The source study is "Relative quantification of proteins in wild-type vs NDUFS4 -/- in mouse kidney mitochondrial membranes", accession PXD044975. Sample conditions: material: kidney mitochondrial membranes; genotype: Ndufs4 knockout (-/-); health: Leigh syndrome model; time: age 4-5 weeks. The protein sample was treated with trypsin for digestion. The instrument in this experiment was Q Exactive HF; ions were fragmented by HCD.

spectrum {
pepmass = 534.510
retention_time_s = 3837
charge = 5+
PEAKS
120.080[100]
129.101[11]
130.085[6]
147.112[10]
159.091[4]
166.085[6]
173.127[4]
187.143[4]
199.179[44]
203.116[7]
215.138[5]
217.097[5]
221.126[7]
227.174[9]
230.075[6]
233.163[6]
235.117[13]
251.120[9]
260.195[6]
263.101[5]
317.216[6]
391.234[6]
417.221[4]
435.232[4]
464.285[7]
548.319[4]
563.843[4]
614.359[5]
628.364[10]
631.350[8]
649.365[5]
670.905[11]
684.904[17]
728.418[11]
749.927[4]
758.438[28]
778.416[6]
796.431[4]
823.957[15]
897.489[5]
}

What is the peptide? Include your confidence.
LIPHTVLTFMFLEQLRKHFGIK (very high)

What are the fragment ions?
  120.080 immonium F
  129.101 y1-H2O
  130.085 y1-NH3
  147.112 y1
  187.143 internal-LT-CO
  199.179 a2
  215.138 internal-LT
  227.174 b2
  235.117 internal-PH
  260.195 y2
  317.216 y3
  435.232 internal-PHTV
  464.285 y4
  548.319 internal-PHTVL
  563.843 y9 2+
  628.364 y10 2+
  649.365 internal-PHTVLT
  684.904 y11 2+
  749.927 y12-NH3 2+
  758.438 y12 2+
  823.957 y13 2+
  897.489 y14 2+

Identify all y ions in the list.
y1, y2, y3, y4, y9, y10, y11, y12, y13 and y14.

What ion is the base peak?
m/z: 120.080 | Ion: immonium F | Description: the immonium ion of phenylalanine

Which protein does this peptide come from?
Mitochondrial dicarboxylate carrier (Slc25a10, Q9QZD8), residues 262 to 283.